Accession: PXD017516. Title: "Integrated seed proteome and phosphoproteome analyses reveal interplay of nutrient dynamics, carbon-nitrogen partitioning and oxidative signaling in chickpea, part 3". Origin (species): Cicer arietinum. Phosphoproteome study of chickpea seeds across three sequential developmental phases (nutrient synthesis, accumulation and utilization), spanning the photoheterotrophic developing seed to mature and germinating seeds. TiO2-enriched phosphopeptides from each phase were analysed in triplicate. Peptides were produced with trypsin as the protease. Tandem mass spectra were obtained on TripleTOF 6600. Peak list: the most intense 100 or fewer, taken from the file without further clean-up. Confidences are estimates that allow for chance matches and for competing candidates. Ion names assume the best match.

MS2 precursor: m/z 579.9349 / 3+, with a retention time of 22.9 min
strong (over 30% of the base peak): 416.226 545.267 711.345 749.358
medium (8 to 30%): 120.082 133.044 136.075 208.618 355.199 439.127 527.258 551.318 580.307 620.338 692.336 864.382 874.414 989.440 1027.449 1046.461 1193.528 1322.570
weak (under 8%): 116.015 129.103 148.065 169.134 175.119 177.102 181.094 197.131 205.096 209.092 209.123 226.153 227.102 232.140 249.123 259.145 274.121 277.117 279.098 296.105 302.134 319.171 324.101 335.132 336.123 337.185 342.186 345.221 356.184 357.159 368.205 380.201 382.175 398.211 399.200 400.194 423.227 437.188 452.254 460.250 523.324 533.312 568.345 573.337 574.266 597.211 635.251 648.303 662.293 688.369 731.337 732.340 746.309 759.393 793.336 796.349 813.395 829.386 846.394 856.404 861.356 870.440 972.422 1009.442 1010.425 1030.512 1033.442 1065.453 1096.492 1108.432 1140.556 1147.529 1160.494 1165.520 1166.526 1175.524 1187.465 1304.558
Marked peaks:
  175.12 y1 +R
  232.14 y2 +G
  319.17 y3 +S
  416.23 y4 +P
  208.62 y4^2
  545.27 y5 +E
  692.34 y6 +F
  749.36 y7 +G
  864.38 y8 +D
  1027.45 y9 +Y
  226.15 b2 +KP
  355.20 b3 +E
  452.25 b4 +P
  551.32 b5 +V
  711.35 b6 +C[+57.0215]
  874.41 b7 +Y
  989.44 b8 +D
  1046.46 b9 +G
  1193.53 b10 +F
  1322.57 b11 +E
  398.21 y4-H2O
  399.20 y4-NH3
  527.26 y5-H2O
  1009.44 y9-H2O
  1010.43 y9-NH3
  796.35 y14-H2O^2
  337.19 b3-H2O
  533.31 b5-H2O
  856.40 b7-H2O
  972.42 b8-NH3
  1175.52 b10-H2O
  1304.56 b11-H2O
  523.32 a5
  177.10 internal GF-CO
  205.10 internal GF
  209.09 internal PE-H2O
  227.10 internal PE
  249.12 internal FE-CO
  277.12 internal FE
  279.10 internal YD
  296.11 internal C[+57.0215]Y-CO
  324.10 internal C[+57.0215]Y
  357.16 internal PVC[+57.0215]
  423.23 internal PEPV
  439.13 internal C[+57.0215]YD
  635.25 internal PVC[+57.0215]YD
  120.08 immonium F
  133.04 immonium C(cam)
  136.08 immonium Y
Putative IDs:
1) KPEPVC[+57.0215]YDGFEPSGR (secure, 99%)
Modified residues: carbamidomethylation on C6
Molecular formula: C76H112N20O25S
Calculated monoisotopic mass: 1736.7828 Da
Precursor error: +0.0 ppm
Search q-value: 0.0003
From protein: tyrosine--tRNA ligase (LOC101512490, A0A1S2Z2I2)
Position in protein: 63-77
Protein's organism: Cicer arietinum
Neutral mass: 1736.783 Da